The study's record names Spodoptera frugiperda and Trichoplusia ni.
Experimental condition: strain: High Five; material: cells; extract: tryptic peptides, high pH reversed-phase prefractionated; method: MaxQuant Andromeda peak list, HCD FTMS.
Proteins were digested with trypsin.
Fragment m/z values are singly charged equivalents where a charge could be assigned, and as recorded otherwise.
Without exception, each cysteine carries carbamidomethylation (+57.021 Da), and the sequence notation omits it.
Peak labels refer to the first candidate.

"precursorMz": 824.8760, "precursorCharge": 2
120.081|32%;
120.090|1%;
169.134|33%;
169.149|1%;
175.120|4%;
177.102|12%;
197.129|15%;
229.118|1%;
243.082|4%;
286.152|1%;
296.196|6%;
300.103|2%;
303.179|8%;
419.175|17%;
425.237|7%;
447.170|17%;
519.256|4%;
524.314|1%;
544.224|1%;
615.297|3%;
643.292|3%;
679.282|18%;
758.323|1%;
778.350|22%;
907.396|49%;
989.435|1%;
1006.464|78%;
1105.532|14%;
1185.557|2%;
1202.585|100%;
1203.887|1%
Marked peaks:
m/z 1202.585: y10
m/z 1006.464: y8
m/z 907.396: y7
m/z 169.134: int. PV-28
m/z 120.081: F immonium
m/z 778.350: y6
m/z 679.282: y5
m/z 419.175: a4
m/z 447.170: b4
m/z 197.129: int. PV
m/z 1105.532: y9
m/z 303.179: y2
m/z 425.237: int. PVVE
m/z 296.196: int. PVV
m/z 175.120: y1
m/z 519.256: y4
m/z 243.082: b2
m/z 615.297: a6
m/z 643.292: b6
m/z 300.103: b3
m/z 1185.557: y10-17
m/z 989.435: y8-17
m/z 229.118: int. VE
m/z 544.224: b5
m/z 286.152: y2-17
Best candidate: (-17.03)-QMGFPVVEVCSEQR
Certainty: firm
Modifications: cyclisation to pyroglutamate on the N-terminus; Theoretical neutral mass: 1647.7385 Da; Precursor mass error: -0.6 ppm; Taxon: Trichoplusia ni; Order not shown by the fragments: Q1-M2, S11-E12